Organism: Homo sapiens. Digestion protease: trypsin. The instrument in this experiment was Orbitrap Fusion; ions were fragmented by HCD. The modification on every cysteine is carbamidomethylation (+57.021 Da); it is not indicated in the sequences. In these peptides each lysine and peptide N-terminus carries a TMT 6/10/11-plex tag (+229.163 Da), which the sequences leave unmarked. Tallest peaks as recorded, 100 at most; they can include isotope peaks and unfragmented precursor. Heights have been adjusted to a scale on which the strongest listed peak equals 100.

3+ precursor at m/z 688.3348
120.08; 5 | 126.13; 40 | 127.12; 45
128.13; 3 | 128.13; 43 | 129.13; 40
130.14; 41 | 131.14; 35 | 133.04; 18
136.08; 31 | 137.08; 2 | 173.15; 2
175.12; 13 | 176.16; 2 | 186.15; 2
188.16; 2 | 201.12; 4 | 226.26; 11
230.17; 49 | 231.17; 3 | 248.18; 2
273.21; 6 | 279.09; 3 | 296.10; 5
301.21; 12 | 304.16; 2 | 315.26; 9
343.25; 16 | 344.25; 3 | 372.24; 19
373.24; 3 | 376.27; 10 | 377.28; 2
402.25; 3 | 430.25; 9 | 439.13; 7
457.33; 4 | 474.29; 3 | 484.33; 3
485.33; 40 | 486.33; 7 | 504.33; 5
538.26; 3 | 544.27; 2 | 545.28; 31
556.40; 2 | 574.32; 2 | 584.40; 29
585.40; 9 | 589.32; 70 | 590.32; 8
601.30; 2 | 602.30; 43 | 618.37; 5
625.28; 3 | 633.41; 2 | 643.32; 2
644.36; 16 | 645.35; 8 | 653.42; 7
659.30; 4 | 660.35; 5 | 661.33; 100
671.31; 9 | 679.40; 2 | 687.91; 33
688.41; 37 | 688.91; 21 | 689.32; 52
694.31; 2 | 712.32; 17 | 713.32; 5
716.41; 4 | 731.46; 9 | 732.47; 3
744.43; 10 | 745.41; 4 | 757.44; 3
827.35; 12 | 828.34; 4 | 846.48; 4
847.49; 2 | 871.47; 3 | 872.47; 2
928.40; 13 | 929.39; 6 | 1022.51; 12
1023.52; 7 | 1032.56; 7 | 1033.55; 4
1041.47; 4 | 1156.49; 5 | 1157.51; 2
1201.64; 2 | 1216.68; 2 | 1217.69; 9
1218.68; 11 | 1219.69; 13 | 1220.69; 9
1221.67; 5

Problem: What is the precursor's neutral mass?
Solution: It comes to 2061.983 Da, via (m/z − 1.00728) × 3.

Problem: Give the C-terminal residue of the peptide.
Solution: R (arginine).

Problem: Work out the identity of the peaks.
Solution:
ion	m/z
whole tag	230.17
reporter	127.12
reporter	128.13
reporter	130.14
reporter	129.13
reporter	126.13
b_3	485.33
reporter	131.14
imm Y	136.08
b_4	584.40
b_2	372.24
imm C(cam)	133.04
y_6	712.32
y_8	928.40
y_1	175.12
b_7	1022.51
b_1	301.21
y_7	827.35
b_5	744.43
b_4 isotope	585.40
b_3 isotope	486.33
int(CYD)	439.13
a_1	273.21
y_6 isotope	713.32
y_10	1156.49
imm F	120.08
a_3	457.33
y_9	1041.47
a_2	344.25
y_5	625.28
y_4	538.26
whole tag isotope	231.17
reporter	128.13
y_6-H2O	694.31
a_4	556.40
y_2	304.16
imm Y isotope	137.08

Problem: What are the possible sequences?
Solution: AAIVCYDLTDSSSFER - 0.99

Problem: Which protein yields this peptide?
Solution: Ras-related protein Rab-24 (RAB24, Q969Q5), residues 83 to 98.